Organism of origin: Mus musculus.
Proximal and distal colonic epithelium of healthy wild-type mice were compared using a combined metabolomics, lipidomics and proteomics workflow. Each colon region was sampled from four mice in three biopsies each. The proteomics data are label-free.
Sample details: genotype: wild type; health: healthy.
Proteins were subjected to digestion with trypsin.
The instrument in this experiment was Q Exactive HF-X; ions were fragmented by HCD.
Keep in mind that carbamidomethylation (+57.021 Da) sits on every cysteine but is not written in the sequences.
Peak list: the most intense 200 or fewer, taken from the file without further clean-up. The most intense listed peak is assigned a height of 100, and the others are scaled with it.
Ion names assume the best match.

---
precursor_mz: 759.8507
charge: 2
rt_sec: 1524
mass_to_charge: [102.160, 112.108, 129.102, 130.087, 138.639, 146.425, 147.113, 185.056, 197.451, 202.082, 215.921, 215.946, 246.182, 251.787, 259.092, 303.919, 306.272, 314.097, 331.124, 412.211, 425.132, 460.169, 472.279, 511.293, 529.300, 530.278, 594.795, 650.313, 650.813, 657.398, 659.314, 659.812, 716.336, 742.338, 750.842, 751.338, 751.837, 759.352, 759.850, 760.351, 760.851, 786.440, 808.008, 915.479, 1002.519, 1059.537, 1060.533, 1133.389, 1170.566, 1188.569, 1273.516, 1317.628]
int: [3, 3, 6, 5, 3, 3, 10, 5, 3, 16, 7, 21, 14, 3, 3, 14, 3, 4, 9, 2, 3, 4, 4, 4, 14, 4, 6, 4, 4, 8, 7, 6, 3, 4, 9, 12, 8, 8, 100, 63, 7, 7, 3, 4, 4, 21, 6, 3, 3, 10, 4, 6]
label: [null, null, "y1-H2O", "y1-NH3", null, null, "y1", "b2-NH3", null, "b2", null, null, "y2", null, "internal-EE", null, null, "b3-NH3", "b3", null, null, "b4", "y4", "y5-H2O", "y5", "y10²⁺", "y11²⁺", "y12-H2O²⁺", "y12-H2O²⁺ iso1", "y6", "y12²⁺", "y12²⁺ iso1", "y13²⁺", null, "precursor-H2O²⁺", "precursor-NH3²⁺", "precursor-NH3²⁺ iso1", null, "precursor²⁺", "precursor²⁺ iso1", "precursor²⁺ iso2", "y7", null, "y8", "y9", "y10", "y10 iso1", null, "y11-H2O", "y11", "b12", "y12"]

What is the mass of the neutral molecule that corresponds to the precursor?
The expression (m/z − 1.00728) × 2 evaluates to 1517.687 Da.

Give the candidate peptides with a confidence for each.
SNEEGSEEKGPEVK
Certainty: 99%
Other contenders: none found